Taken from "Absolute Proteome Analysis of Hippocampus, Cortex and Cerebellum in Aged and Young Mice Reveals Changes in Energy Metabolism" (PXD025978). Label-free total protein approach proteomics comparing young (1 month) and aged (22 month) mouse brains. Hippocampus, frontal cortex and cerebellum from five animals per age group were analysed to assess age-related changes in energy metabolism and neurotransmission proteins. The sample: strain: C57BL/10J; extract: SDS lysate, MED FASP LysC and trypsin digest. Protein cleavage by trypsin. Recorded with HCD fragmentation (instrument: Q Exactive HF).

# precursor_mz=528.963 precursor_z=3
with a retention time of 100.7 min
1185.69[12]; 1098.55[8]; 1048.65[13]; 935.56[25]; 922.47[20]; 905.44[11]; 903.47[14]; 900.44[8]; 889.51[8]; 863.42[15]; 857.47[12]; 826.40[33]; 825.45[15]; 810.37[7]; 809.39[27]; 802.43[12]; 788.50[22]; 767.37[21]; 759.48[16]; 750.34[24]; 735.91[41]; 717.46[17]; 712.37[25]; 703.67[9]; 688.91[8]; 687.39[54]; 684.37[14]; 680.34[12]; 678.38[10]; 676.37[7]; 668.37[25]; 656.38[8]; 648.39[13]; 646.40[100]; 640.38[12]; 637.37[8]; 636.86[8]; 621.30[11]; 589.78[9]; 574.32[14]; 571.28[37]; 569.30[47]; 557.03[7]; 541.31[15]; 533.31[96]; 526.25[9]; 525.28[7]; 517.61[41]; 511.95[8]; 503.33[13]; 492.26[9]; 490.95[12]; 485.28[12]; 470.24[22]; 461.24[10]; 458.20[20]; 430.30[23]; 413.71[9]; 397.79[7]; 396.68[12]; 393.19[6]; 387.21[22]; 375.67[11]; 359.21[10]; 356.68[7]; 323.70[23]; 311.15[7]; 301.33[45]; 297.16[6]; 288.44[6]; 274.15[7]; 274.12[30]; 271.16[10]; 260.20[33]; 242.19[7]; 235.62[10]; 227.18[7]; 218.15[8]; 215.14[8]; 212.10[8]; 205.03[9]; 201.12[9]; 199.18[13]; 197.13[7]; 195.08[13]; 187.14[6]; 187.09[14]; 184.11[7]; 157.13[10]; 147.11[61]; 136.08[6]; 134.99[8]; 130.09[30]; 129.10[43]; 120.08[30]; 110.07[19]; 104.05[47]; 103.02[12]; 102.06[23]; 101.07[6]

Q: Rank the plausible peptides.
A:
1) NPTRVEEIICGLIK (99%)

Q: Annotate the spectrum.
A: 147.11 is y1; 260.20 is y2; 187.14 is y3 2+; 430.30 is y4; 533.31 is y5; 646.40 is y6; 323.70 is y6 2+; 759.48 is y7; 636.86 is y11 2+; 687.39 is y12 2+; 735.91 is y13 2+; 490.95 is y13 3+; 212.10 is b2; 826.40 is b7; 413.71 is b7 2+; 129.10 is y1-H2O; 130.09 is y1-NH3; 242.19 is y2-H2O; 678.38 is y12-H2O 2+; 195.08 is b2-NH3; 680.34 is b6-NH3; 809.39 is b7-NH3; 922.47 is b8-NH3; 184.11 is a2; 274.12 is internal ICG; 387.21 is internal IICG; 102.06 is imm E
Probable second peptide in the scan: TPRDVVMMENFHHIFATLSRLK, 5+, precursor 529.28. Ions: 470.24 is b4; 503.33 is y4; 569.30 is b5; 668.37 is b6; 717.46 is y6; 788.50 is y7; 935.56 is y8; 1048.65 is y9